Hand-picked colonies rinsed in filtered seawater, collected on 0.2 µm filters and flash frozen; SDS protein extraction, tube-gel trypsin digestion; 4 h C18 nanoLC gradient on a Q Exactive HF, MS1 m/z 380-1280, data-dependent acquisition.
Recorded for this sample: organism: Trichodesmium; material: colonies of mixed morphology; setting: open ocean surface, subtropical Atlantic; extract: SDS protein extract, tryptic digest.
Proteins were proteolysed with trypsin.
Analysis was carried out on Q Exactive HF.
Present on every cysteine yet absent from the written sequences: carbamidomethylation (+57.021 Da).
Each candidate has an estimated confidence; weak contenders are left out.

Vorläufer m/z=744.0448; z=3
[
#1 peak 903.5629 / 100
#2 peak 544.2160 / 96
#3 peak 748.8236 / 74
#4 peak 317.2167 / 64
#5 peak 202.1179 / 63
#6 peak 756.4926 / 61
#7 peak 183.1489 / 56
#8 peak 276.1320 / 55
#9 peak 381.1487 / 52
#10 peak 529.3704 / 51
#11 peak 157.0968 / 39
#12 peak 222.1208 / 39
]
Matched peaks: y3 +GLK 317.22 | y5 +LV 529.37 | y7 +QV 756.49 | y8 +F 903.56 | b3 +HQD 381.15 | b4 +Y 544.22 | int(VG) 157.10 | int(FQ) 276.13
Peptide: HQDYPGSNNGSGLFQVLVGLK - fairly confident, 90%
Elemental formula: C99H152N28O31
Monoisotopic mass: 2229.1178 Da
Precursor mass error: -2.4 ppm
Explained intensity: 69%